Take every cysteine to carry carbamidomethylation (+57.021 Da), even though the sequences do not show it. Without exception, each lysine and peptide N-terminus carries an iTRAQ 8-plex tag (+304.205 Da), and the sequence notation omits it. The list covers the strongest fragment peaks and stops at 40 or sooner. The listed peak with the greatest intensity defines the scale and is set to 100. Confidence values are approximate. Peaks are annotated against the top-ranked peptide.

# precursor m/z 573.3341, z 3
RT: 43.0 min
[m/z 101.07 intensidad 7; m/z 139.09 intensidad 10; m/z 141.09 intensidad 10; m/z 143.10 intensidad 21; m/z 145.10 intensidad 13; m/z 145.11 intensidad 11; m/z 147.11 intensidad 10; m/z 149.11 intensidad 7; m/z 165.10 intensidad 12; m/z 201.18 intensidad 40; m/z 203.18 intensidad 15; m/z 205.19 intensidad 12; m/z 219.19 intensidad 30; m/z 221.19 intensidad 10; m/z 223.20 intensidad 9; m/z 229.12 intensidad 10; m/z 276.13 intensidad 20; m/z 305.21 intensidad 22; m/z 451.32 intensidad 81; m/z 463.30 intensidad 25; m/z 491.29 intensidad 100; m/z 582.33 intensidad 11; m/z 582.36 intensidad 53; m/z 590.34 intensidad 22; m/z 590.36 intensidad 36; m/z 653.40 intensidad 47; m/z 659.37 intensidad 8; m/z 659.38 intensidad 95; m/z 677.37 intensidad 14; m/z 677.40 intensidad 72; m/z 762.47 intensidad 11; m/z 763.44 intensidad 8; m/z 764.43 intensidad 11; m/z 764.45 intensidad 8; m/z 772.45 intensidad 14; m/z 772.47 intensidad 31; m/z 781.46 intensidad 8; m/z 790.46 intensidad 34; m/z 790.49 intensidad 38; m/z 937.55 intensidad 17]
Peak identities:
m/z 451.32: y(1)
m/z 582.36: y(2)
m/z 653.40: y(3)
m/z 781.46: y(4)
m/z 491.29: b(1)
m/z 590.36: b(2)
m/z 677.40: b(3)
m/z 790.49: b(4)
m/z 937.55: b(5)
m/z 764.43: y(4)-NH3
m/z 659.38: b(3)-H2O
m/z 772.47: b(4)-H2O
m/z 463.30: a(1)
m/z 276.13: internal-FQ
m/z 101.07: immonium Q
Assignment: WVSLFQAMK
Est. probability: 0.99
Mods: only the fixed ones
Calculated monoisotopic mass: 1716.9847 Da
Cleavages seen: 8 of 8
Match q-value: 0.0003
Protein: Epiplakin 1 (EPPK1, A0ABI7VST6)
Species: Felis catus
Measured neutral mass: 1716.980 Da
Residues the ladder does not order: none

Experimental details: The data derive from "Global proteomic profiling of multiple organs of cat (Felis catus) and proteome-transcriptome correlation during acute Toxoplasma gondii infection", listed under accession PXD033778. The biological material was derived from Felis catus. Experimental condition: time: 7 days post-infection. Cleaved with trypsin. Data were collected on TripleTOF 5600.